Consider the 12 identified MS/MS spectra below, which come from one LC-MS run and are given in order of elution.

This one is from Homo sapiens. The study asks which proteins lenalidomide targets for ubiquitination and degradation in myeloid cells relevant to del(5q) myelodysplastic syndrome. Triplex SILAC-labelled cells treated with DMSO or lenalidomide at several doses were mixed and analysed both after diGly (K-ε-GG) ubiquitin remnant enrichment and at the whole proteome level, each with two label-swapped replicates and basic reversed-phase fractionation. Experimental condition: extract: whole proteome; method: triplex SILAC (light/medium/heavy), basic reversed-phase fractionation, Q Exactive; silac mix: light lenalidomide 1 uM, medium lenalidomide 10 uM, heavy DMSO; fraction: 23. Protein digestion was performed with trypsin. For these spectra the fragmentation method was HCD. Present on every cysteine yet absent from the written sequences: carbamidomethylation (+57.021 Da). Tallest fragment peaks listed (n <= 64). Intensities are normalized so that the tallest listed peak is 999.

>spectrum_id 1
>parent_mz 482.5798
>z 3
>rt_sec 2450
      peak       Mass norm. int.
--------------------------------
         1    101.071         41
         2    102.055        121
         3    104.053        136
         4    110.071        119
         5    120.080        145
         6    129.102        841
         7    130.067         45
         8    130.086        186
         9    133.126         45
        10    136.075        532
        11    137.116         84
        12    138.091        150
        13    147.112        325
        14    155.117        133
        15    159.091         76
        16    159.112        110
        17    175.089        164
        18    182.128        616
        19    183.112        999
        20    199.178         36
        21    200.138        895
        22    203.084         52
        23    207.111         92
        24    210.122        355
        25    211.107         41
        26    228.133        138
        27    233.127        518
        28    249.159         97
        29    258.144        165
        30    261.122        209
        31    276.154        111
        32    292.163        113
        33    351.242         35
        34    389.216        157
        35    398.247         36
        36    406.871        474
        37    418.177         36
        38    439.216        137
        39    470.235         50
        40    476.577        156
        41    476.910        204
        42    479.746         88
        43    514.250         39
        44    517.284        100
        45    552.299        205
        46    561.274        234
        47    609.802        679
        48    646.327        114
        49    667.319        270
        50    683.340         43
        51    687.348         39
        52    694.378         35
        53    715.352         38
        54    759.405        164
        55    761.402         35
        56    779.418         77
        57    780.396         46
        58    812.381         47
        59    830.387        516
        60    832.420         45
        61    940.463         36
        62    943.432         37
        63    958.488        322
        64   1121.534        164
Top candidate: QVPYKYDLYEK
Probability: 0.99
PTMs: none
Explained intensity: 68%
Marked peaks: y1+ 147.11, y2+ 276.15, y3+ 439.22, y4+ 552.30, y5+ 667.32, y6+ 830.39, y7+ 958.49, y7++ 479.75, y8+ 1121.53, y8++ 561.27, y9++ 609.80, y9+++ 406.87, b2+ 228.13, y1-H2O+ 129.10, y1-NH3+ 130.09, y2-H2O+ 258.14, y2-NH3++ 130.07, y6-H2O+ 812.38, y7-H2O+ 940.46, b2-H2O+ 210.12, b2-NH3+ 211.11, b4-H2O+ 470.24, b6-H2O+ 761.40, a1+ 101.07, a2+ 200.14, precursor-H2O+++ 476.58, precursor-NH3+++ 476.91, internal PY-CO 233.13, internal PY 261.12, internal YK 292.16, internal PYK 389.22, immonium E 102.06, immonium Y 136.08

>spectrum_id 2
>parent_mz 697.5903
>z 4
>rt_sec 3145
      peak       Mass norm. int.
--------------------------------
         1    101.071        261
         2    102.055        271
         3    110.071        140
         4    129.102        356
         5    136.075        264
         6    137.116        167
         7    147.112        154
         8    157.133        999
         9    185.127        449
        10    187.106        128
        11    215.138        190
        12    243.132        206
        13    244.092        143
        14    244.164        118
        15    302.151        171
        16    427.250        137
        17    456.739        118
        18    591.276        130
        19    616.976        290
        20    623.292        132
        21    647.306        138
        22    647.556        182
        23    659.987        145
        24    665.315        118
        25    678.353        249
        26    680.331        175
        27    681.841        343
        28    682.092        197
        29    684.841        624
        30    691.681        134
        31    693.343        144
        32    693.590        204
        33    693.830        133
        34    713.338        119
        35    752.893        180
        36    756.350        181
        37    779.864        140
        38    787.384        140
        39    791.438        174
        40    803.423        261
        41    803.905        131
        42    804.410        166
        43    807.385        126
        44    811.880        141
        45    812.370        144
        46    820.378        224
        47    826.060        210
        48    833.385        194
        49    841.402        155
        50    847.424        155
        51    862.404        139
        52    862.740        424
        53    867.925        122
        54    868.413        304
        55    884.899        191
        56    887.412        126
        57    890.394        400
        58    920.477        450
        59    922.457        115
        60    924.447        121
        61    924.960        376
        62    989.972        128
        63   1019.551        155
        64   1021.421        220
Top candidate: AIQDHLLEVEQSKDQMEKEM[+15.9949]LEK
Probability: 0.99
PTMs: oxidation on M20
Explained intensity: 50%
Marked peaks: y1+ 147.11, y5+ 665.32, y7+ 922.46, y9++ 591.28, y12++ 756.35, y13++ 820.38, y14++ 884.90, y15+++ 623.29, y19+++ 787.38, y21+++ 868.41, b2+ 185.13, b6+ 678.35, b7+ 791.44, b8+ 920.48, b9+ 1019.55, b14++ 803.91, b15++ 867.93, y1-H2O+ 129.10, y5-H2O+ 647.31, y13-NH3++ 811.88, b16-H2O++ 924.45, a2+ 157.13, precursor-NH3++++ 693.34, internal LE-CO 215.14, internal LE 243.13, internal QD 244.09, immonium Q 101.07, immonium E 102.06, immonium H 110.07, precursor-NH3++++ iso1 693.59, b14++ iso1 804.41

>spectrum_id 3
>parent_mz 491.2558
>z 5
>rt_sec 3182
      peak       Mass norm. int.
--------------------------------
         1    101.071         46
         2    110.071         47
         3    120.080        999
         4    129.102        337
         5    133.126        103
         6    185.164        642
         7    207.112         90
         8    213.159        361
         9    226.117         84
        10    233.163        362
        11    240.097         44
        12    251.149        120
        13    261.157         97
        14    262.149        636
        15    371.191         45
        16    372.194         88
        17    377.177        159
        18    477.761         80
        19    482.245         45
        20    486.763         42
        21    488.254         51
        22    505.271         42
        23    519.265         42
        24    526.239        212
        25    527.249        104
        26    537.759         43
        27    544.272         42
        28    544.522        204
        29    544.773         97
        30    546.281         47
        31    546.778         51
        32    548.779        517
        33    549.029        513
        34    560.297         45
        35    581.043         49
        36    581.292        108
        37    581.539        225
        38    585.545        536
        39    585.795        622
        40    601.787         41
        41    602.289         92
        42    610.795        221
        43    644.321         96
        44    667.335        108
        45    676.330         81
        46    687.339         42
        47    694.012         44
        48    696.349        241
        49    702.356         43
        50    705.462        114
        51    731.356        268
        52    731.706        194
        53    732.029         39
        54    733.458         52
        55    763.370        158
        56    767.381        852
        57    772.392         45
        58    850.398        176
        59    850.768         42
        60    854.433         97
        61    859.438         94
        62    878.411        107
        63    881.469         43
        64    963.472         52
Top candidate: IFSQRPFDKLEQLSSGNKDSR
Probability: 0.99
PTMs: none
Explained intensity: 36%
Marked peaks: y2+ 262.15, y3+ 377.18, y4+ 505.27, y5+++ 207.11, y6+ 676.33, y6+++ 226.12, y7+ 763.37, y8+ 850.40, y9+ 963.47, y9++ 482.25, y10++ 546.28, y11++ 610.80, y12++ 667.34, y18+++ 702.36, b2+ 261.16, b9++ 560.30, y4-NH3+ 488.25, y5-NH3+ 602.29, y10-NH3++ 537.76, y11-H2O++ 601.79, b7-NH3+ 859.44, a2+ 233.16, internal LEQ 371.19, internal SQR 372.19, internal FSQR 519.27, immonium Q 101.07, immonium F 120.08, y10++ iso1 546.78

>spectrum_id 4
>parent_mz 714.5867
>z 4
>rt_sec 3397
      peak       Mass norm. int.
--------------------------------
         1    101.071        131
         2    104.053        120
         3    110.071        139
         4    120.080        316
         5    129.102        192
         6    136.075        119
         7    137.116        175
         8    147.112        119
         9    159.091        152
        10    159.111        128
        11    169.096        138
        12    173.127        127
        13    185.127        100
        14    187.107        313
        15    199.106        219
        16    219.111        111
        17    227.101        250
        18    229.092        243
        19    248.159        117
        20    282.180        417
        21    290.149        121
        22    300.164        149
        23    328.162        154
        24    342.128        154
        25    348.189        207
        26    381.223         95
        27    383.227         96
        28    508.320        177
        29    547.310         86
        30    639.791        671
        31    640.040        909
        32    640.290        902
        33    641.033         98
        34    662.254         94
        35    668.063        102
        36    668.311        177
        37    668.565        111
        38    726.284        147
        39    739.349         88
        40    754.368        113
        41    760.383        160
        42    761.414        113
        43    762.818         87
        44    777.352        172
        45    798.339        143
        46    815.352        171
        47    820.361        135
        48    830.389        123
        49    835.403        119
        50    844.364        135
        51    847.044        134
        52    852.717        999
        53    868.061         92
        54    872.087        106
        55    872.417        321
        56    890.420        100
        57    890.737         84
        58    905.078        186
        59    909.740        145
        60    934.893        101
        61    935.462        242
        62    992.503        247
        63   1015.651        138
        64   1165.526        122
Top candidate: VSLPEDGQCPLHCEQIGEMKAEVTK
Probability: 0.90
PTMs: only the fixed ones
Explained intensity: 56%
Marked peaks: y1+ 147.11, y2+ 248.16, y5+ 547.31, y9+ 992.50, y14++ 830.39, y16++ 935.46, y20++ 1165.53, y20+++ 777.35, y21+++ 820.36, y22+++ 852.72, y22++++ 639.79, y23+++ 890.42, y23++++ 668.06, b2+ 187.11, y1-H2O+ 129.10, b2-H2O+ 169.10, b3-H2O+ 282.18, a2+ 159.11, internal PED 342.13, immonium Q 101.07, immonium M 104.05, immonium H 110.07, y22++++ iso1 640.04, y22++++ iso2 640.29, y23++++ iso1 668.31, y23++++ iso2 668.57

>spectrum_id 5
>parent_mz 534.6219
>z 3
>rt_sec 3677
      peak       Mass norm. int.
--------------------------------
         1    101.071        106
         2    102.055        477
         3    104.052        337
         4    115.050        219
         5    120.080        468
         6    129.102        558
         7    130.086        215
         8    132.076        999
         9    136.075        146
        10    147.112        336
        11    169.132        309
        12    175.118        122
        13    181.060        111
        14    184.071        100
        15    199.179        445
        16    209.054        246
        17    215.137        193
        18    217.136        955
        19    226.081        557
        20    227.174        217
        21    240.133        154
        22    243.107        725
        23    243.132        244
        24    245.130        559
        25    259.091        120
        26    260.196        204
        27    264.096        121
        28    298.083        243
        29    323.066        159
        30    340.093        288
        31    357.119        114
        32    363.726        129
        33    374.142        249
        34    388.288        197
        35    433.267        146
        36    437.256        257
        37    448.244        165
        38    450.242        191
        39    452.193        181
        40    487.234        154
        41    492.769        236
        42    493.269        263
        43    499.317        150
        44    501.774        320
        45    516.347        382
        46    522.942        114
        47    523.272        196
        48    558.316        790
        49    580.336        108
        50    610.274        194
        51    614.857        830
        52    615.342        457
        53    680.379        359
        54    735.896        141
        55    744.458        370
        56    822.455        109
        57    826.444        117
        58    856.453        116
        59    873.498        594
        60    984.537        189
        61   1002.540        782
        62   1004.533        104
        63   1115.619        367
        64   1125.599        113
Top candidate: NQMLIEEEVQKLK
Probability: 0.99
PTMs: none
Explained intensity: 67%
Marked peaks: y1+ 147.11, y2+ 260.20, y3+ 388.29, y4+ 516.35, y6+ 744.46, y7+ 873.50, y7++ 437.26, y8+ 1002.54, y8++ 501.77, y9+ 1115.62, y9++ 558.32, y10++ 614.86, y11++ 680.38, b2+ 243.11, b4+ 487.23, y1-H2O+ 129.10, y1-NH3+ 130.09, y4-NH3+ 499.32, y6-H2O++ 363.73, y8-H2O+ 984.54, y8-H2O++ 492.77, y12-NH3++ 735.90, b2-NH3+ 226.08, b3-NH3+ 357.12, internal LI-CO 199.18, internal IE-CO 215.14, internal ML-CO 217.14, internal LI 227.17, internal IE 243.13, internal ML 245.13, internal EE 259.09, immonium Q 101.07, immonium E 102.06, immonium M 104.05, y8-H2O++ iso1 493.27

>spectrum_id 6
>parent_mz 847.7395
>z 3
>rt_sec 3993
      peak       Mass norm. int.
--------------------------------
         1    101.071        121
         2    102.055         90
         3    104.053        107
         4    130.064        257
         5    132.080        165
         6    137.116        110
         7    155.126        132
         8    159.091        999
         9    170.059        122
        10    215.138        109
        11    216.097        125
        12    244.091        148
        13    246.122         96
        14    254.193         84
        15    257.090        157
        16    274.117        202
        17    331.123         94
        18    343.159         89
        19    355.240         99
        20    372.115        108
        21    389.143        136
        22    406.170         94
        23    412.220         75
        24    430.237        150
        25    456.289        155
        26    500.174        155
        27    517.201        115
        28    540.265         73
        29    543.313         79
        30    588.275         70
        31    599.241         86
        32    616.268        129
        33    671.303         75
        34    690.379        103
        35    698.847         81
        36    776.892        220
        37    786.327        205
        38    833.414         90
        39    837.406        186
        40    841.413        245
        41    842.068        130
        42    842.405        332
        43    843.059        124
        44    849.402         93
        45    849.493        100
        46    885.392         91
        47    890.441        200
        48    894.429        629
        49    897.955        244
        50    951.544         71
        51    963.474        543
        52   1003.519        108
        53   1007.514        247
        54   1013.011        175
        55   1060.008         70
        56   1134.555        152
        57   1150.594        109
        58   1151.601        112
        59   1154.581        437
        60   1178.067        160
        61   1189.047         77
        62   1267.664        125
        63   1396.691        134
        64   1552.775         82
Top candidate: WSDQVMLEGVNSEDKEM[+15.9949]VTTVK
Probability: 0.90
PTMs: oxidation on M17
Explained intensity: 44%
Marked peaks: y7++ 412.22, y8+ 951.54, y12+ 1396.69, y12++ 698.85, y14+ 1552.78, y14++ 776.89, y15++ 841.41, y16++ 897.96, y17++ 963.47, y18++ 1013.01, y20++ 1134.56, y21++ 1178.07, b2+ 274.12, b3+ 389.14, b4+ 517.20, b7-H2O+ 842.41, b21-H2O++ 1189.05, a2+ 246.12, precursor-NH3+++ 842.07, immonium Q 101.07, immonium E 102.06, immonium M 104.05, immonium W 159.09

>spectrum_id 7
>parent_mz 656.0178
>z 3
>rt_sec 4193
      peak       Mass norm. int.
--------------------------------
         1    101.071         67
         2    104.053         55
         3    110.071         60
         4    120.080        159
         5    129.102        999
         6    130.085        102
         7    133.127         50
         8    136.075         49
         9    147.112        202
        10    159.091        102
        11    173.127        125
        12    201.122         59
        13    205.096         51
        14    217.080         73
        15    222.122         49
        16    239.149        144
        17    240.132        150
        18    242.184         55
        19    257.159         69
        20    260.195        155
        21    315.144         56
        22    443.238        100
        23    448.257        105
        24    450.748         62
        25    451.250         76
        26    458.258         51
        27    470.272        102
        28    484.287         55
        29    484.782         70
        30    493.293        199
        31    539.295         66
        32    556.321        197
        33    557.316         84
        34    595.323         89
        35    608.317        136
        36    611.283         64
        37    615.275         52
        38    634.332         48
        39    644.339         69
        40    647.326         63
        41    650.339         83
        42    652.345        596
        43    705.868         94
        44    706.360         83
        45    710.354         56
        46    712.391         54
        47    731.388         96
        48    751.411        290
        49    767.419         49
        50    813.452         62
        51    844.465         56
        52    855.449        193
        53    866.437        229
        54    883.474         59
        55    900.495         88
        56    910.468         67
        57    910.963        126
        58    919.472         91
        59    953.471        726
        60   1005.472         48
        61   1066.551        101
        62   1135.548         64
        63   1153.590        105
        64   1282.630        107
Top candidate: KQWLKESISDVGFGMLK
Probability: 0.99
PTMs: none
Explained intensity: 80%
Marked peaks: y1+ 147.11, y2+ 260.20, y4+ 448.26, y5+ 595.32, y6+ 652.35, y7+ 751.41, y8+ 866.44, y9+ 953.47, y10+ 1066.55, y11+ 1153.59, y12+ 1282.63, y13++ 705.87, y15++ 855.45, y16++ 919.47, b2+ 257.16, b3+ 443.24, b3++ 222.12, b4+ 556.32, b6+ 813.45, b7+ 900.50, b7++ 450.75, b10++ 608.32, b16++ 910.47, y1-H2O+ 129.10, y1-NH3+ 130.09, y2-H2O+ 242.18, y16-NH3++ 910.96, b2-H2O+ 239.15, b2-NH3+ 240.13, b2-H2O++ 120.08, b4-NH3+ 539.30, precursor-NH3+++ 650.34, internal SI-CO 173.13, internal SI 201.12, internal GF 205.10, internal ES 217.08, internal QW 315.14, internal LKES 458.26, immonium Q 101.07, immonium M 104.05, immonium W 159.09

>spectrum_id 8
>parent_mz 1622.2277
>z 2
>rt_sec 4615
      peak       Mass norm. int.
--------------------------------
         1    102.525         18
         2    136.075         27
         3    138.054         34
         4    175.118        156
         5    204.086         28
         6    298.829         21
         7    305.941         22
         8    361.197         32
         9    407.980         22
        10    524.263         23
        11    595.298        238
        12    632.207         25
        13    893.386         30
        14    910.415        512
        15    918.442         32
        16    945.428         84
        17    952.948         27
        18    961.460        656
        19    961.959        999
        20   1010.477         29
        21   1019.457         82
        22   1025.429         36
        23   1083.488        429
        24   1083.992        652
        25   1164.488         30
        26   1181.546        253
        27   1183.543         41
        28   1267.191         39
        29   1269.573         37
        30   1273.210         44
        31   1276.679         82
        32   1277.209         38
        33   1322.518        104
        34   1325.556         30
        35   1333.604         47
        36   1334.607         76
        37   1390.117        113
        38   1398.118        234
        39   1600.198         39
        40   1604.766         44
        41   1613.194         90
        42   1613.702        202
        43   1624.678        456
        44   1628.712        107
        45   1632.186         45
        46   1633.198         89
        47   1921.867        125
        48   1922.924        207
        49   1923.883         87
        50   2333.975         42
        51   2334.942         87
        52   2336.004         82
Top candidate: AVYDEQGTVDEDSPVLTQDRDWEAYWR
Probability: 0.90
PTMs: none
Explained intensity: 69%
Marked peaks: y1+ 175.12, y2+ 361.20, y3+ 524.26, y4+ 595.30, y6+ 910.42, y7+ 1025.43, y8+ 1181.55, y15++ 961.46, y17++ 1083.49, y21++ 1269.57, y22++ 1333.60, y23++ 1398.12, b12+ 1322.52, y6-NH3+ 893.39, y15-NH3++ 952.95, y16-NH3++ 1010.48, b9-H2O+ 945.43, precursor-H2O++ 1613.19, precursor-NH3++ 1613.70, immonium Y 136.08, y15++ iso1 961.96, y17++ iso1 1083.99

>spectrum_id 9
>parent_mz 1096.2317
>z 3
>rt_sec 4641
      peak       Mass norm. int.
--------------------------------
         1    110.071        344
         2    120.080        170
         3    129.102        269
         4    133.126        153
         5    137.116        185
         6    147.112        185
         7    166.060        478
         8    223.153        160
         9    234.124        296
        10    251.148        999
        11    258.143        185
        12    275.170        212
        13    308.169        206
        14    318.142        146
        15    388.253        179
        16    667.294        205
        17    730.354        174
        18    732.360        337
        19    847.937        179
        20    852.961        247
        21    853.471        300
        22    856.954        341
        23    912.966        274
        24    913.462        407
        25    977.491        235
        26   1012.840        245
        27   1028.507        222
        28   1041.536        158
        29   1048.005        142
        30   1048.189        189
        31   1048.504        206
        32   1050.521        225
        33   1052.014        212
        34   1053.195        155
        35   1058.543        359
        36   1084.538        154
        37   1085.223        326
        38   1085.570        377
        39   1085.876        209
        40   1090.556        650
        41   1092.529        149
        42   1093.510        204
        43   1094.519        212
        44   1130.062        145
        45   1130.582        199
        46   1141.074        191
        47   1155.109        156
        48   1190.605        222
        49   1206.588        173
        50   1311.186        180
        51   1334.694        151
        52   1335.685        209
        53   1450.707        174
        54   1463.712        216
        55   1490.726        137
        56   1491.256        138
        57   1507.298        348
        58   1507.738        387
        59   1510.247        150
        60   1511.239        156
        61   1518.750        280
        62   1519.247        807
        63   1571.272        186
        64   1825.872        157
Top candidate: IHGTEEGQQILKQPVSERLDFVCSFLQK
Probability: 0.90
PTMs: only the fixed ones
Explained intensity: 44%
Marked peaks: y1+ 147.11, y2+ 275.17, y3+ 388.25, y8+ 1028.51, y15++ 912.97, y26++ 1518.75, y26+++ 1012.84, b2+ 251.15, b3+ 308.17, b6+ 667.29, b10+ 1093.51, b11+ 1206.59, b12+ 1334.69, b20++ 1130.06, y1-H2O+ 129.10, y2-NH3+ 258.14, y26-NH3++ 1510.25, a2+ 223.15, precursor-NH3+++ 1090.56, immonium H 110.07, immonium F 120.08, y15++ iso1 913.46, b10+ iso1 1094.52, y26++ iso1 1519.25

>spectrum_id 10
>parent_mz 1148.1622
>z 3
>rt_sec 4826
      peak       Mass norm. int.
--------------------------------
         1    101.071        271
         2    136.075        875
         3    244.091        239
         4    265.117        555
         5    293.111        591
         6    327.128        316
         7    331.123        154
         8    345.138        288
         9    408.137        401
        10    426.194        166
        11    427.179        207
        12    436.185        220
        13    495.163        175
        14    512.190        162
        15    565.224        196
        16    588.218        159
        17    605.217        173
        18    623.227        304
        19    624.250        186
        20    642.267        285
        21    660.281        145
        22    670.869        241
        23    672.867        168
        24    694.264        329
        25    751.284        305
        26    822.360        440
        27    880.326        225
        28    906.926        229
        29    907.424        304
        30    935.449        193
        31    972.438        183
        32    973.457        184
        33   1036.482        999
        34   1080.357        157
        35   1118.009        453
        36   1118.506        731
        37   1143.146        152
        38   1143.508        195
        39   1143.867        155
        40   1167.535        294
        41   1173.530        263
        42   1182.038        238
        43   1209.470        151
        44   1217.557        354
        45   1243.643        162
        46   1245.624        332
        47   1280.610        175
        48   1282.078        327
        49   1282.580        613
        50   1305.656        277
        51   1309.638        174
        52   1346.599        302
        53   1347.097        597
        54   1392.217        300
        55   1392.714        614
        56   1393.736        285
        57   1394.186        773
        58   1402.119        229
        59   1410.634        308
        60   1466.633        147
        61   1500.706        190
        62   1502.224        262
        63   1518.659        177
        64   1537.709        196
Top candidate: YEDSQQEEAQYGAMFQEQLMTLKEECEK
Probability: 0.99
PTMs: only the fixed ones
Explained intensity: 63%
Marked peaks: y3+ 436.19, y4+ 565.22, y5+ 694.26, y6+ 822.36, y7+ 935.45, y8+ 1036.48, y9+ 1167.54, y10+ 1280.61, y12+ 1537.71, y14++ 906.93, y15++ 972.44, y18++ 1118.01, y19++ 1182.04, y20++ 1217.56, y21++ 1282.08, y22++ 1346.60, y23++ 1410.63, b2+ 293.11, b3+ 408.14, b4+ 495.16, b5+ 623.23, b6+ 751.28, b7+ 880.33, y19-NH3++ 1173.53, y23-NH3++ 1402.12, b5-H2O+ 605.22, a2+ 265.12, internal DSQ 331.12, immonium Q 101.07, immonium Y 136.08, y14++ iso1 907.42, y18++ iso1 1118.51, y21++ iso1 1282.58, y22++ iso1 1347.10

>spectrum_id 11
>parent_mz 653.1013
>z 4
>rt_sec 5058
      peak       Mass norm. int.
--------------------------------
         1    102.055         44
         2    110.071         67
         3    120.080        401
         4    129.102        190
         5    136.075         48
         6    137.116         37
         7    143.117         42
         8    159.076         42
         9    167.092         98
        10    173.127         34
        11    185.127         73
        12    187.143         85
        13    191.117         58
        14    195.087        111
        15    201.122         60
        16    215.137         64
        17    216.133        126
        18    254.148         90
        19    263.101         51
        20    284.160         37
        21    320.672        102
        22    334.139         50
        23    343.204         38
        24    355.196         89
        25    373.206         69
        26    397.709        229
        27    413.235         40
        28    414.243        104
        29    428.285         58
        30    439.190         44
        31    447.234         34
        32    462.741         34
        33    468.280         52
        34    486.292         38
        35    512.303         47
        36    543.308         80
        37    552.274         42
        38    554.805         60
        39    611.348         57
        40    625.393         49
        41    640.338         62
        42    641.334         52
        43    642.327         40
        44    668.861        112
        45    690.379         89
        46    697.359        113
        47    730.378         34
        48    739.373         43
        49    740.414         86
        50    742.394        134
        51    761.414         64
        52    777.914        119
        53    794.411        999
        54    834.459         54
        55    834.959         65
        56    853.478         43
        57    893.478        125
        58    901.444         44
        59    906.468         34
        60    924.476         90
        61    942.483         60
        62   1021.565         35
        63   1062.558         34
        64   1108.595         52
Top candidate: ASLTLSGGPSALAFDLSKVPGPEAAPR
Probability: 0.99
PTMs: none
Explained intensity: 72%
Marked peaks: y3+ 343.20, y4+ 414.24, y6+ 640.34, y6++ 320.67, y7+ 697.36, y8+ 794.41, y8++ 397.71, y9+ 893.48, y10+ 1021.57, y11+ 1108.60, y11++ 554.81, y12++ 611.35, y13++ 668.86, y14++ 742.39, y15++ 777.91, y16++ 834.46, y22++ 1062.56, b2+ 159.08, b4+ 373.21, b5+ 486.29, b11+ 942.48, b3-H2O+ 254.15, b4-H2O+ 355.20, b5-H2O+ 468.28, b11-H2O+ 924.48, internal SL-CO 173.13, internal AL 185.13, internal LT-CO 187.14, internal SL 201.12, internal LT 215.14, internal SK 216.13, internal FD 263.10, internal AFD 334.14, internal LSKV 428.29, immonium E 102.06, immonium F 120.08, y16++ iso1 834.96

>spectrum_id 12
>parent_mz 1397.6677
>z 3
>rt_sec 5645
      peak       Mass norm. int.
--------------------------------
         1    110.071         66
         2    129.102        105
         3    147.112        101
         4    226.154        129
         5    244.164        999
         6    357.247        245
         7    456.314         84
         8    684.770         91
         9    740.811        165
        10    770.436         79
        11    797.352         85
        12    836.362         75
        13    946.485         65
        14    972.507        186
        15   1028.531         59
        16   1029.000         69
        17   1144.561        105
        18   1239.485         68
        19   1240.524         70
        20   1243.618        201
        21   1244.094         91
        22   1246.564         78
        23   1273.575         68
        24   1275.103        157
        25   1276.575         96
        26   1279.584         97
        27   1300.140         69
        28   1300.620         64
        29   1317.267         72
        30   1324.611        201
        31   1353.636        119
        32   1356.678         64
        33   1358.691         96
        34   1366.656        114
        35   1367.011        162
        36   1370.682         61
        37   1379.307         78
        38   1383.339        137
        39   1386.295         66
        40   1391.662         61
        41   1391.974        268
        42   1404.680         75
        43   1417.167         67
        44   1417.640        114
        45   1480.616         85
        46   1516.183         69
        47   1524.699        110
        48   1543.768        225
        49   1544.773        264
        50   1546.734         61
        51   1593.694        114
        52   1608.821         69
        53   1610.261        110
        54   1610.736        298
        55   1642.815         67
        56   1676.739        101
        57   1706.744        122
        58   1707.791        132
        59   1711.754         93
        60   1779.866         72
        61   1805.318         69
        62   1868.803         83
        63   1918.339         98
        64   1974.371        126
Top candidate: RQEYMQNCEQLLLGSSQAFQHVGQTLGDMAGQEVLPK
Probability: 0.90
PTMs: only the fixed ones
Explained intensity: 54%
Marked peaks: y1+ 147.11, y2+ 244.16, y3+ 357.25, y4+ 456.31, y7+ 770.44, y9+ 972.51, y11+ 1144.56, y13+ 1358.69, y15+ 1543.77, y16+ 1642.82, y17+ 1779.87, b6+ 836.36, b9+ 1239.49, b11+ 1480.62, b11++ 740.81, b12+ 1593.69, b12++ 797.35, b21++ 1275.10, b22++ 1324.61, b24++ 1417.17, b28++ 1610.26, y1-H2O+ 129.10, y2-H2O+ 226.15, precursor-H2O+++ 1391.66, precursor-NH3+++ 1391.97, immonium H 110.07, y15+ iso1 1544.77